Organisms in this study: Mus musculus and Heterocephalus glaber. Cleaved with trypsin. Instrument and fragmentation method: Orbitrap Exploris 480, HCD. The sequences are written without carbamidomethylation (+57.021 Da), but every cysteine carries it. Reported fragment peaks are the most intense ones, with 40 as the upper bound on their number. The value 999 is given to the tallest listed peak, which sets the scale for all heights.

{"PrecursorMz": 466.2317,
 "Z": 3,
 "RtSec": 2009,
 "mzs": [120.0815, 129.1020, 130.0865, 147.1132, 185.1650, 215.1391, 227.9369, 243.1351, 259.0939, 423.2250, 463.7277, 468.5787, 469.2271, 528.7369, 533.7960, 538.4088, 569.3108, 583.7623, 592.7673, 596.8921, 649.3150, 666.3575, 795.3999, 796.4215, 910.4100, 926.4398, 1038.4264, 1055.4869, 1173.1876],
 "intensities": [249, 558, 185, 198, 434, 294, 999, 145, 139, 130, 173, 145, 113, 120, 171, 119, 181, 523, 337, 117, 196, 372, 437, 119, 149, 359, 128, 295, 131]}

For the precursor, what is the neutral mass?
It comes to 1395.673 Da, via (m/z − 1.00728) × 3.

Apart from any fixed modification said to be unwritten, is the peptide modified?
No, none to report.

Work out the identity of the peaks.
| m/z | ion |
|---|---|
| 147.1132 | y1 |
| 423.2250 | y3 |
| 666.3575 | y5 |
| 795.3999 | y6 |
| 926.4398 | y7 |
| 463.7277 | y7++ |
| 1055.4869 | y8 |
| 592.7673 | y9++ |
| 649.3150 | y10++ |
| 129.1020 | y1-H2O |
| 130.0865 | y1-NH3 |
| 583.7623 | y9-H2O++ |
| 185.1650 | a2 |
| 215.1391 | internal LE-CO |
| 243.1351 | internal LE |
| 259.0939 | internal EE |
| 120.0815 | Imm-F |

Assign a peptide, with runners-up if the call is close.
VLEEMESRFEK [very strong, 99%]

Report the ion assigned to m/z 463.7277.
The ion y7++ gives the peak at m/z 463.7277; it corresponds to the last 7 residues (MESRFEK), charge 2+.

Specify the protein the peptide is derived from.
Protein lin-7 homolog C (Lin7c, O88952, Mus musculus), residues 177 to 187 (not unique: other genes encoding it, 2).